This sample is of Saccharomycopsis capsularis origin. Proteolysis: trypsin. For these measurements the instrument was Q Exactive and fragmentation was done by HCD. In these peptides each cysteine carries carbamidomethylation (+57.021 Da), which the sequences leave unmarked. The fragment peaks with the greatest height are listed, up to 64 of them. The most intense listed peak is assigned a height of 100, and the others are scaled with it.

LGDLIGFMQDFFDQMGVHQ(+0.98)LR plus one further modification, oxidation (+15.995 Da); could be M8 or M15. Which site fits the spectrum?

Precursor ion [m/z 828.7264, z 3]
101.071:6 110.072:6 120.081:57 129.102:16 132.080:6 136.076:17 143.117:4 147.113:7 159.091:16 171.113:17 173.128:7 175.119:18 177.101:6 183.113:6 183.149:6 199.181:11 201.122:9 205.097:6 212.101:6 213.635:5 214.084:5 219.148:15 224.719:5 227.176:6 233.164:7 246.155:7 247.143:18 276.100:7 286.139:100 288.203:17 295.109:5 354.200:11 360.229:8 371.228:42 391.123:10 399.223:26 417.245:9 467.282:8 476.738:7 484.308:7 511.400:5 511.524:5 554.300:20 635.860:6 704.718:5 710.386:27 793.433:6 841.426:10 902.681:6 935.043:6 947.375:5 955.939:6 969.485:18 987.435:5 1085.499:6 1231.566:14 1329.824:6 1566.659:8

y7 at 841.426 and y8 at 969.485: consistent with M8, not with M15. The answer is M8, corresponding to LGDLIGFM(+15.99)QDFFDQMGVHQ(+0.98)LR.

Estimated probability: 0.99
Labelled peaks:
* 286.139 = b3
* 120.081 = immonium F
* 371.228 = a4
* 710.386 = y6
* 399.223 = b4
* 554.300 = y4
* 969.485 = y8
* 175.119 = y1
* 171.113 = b2
* 288.203 = y2
* 199.181 = LI-CO internal
* 841.426 = y7
* 417.245 = y3
* 476.738 = y8-NH3++
* 276.100 = M(+15.99)Q internal
* 177.101 = GF-CO internal
* 227.176 = LI internal
* 110.072 = immonium H
* 101.071 = immonium Q
* 205.097 = GF internal
* 295.109 = FM(+15.99) internal
* 143.117 = a2